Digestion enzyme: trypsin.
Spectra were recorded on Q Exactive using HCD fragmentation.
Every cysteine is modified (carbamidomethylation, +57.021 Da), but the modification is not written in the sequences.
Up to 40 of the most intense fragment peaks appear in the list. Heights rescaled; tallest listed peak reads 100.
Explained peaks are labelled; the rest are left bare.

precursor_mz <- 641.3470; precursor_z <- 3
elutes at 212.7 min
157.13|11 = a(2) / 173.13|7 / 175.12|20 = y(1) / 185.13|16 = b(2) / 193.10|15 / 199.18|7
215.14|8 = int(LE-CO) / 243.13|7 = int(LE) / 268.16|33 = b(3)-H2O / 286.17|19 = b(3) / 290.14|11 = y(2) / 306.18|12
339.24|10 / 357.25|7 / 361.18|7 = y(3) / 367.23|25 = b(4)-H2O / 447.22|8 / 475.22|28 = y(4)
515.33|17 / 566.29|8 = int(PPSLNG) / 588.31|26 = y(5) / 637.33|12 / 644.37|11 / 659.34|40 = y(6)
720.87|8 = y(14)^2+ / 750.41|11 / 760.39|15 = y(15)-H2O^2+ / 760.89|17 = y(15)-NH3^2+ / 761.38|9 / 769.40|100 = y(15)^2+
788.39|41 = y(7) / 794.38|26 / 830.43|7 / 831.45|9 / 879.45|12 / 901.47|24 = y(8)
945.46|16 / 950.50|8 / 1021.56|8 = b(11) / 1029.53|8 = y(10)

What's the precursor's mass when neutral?
The expression (m/z − 1.00728) × 3 evaluates to 1921.019 Da.

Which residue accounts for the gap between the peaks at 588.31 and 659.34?
Taking the difference yields 71.03, in agreement with alanine (A), residue mass 71.04.

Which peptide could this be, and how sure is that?
IATVPPSLNGALEALNADR
Est. probability: 0.99
Not ruled out: nothing close